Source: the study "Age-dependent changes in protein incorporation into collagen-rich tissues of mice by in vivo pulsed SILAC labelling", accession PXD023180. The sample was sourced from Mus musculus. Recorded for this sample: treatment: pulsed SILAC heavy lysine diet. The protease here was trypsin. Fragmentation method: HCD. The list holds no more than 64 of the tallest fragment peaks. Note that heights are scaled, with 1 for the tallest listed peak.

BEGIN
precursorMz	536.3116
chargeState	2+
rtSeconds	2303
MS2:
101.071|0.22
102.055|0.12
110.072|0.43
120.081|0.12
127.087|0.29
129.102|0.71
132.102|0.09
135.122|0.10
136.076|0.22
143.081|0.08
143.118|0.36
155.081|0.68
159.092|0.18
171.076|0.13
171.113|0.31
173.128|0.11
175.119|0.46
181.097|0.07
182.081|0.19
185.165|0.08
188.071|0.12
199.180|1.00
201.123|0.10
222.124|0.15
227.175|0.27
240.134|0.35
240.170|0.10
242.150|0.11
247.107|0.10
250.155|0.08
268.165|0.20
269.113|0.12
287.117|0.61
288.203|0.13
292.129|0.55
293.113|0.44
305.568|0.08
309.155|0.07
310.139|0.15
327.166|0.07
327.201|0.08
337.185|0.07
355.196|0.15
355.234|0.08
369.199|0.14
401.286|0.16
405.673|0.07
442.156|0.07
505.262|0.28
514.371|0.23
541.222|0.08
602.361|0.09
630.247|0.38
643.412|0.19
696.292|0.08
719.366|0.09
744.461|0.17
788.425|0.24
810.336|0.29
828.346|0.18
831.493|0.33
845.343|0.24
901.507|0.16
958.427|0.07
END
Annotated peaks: E immonium = 102.055, a2 = 143.118, b2 = 171.113, y1 = 175.119, y6 = 602.361, y8 = 788.425, y9 = 901.507
Match: AVLGESAGLVR
ID confidence: favoured
Precursor neutral mass: 1070.609 Da